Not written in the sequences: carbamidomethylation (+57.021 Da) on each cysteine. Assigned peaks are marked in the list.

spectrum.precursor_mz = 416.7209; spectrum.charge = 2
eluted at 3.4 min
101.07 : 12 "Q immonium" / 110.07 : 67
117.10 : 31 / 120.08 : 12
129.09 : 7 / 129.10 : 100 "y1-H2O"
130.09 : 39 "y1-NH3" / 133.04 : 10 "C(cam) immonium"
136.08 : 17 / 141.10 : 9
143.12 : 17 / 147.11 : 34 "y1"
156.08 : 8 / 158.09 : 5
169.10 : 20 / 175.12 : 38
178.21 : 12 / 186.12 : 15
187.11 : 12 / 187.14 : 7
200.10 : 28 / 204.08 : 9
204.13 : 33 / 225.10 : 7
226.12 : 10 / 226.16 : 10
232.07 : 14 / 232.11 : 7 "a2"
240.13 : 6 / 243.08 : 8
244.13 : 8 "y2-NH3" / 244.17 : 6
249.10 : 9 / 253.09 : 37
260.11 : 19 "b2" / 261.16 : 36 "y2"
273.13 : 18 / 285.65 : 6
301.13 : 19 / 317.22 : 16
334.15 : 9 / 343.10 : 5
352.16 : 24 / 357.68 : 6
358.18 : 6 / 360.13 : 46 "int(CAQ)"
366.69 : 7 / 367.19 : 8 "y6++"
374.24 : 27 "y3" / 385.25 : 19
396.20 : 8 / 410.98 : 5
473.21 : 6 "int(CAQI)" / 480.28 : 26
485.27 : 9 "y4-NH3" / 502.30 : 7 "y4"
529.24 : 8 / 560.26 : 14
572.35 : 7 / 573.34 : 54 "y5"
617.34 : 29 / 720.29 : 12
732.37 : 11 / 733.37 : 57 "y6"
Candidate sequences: {"VCAQINK": "almost certain"}
Modified residues: only the fixed ones; Molecular formula: C34H61N11O11S; Theoretical neutral mass: 831.4273 Da; Explained intensity: 40%; Bonds covered: 6 of 6; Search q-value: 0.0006; Residues whose order the peaks leave open: none

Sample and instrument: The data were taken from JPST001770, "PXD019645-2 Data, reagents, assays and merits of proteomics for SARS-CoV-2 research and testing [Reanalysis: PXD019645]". Digestion was done with trypsin. Measurements were performed with Orbitrap Fusion Lumos as the instrument.